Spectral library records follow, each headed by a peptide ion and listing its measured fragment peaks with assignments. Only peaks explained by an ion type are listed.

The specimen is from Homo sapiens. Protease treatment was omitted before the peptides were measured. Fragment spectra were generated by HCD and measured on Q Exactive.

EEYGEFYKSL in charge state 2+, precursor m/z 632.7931
102.0553	18	a1
120.0810	26	F immonium
132.1021	38	y1
136.0758	100	Y immonium
159.0764	7	int. GE-CO
187.0715	20	int. GE
201.1237	10	y2-H2O
219.1340	22	y2
221.0917	9	int. YG
231.0977	33	a2
241.0815	19	b2-H2O
259.0919	28	b2
277.1180	6	int. EF
292.1658	20	int. YK
334.1390	12	int. GEF
347.2290	27	y3
350.1348	21	int. EYG
404.1449	14	b3-H2O
461.1664	11	b4-H2O
497.2016	11	int. YGEF
510.2930	15	y4
526.2657	5	int. FYKS
590.2097	10	b5-H2O
657.3604	20	y5
786.4036	7	y6
843.4246	24	y7
1006.4919	19	y8
ID confidence: firm, 99%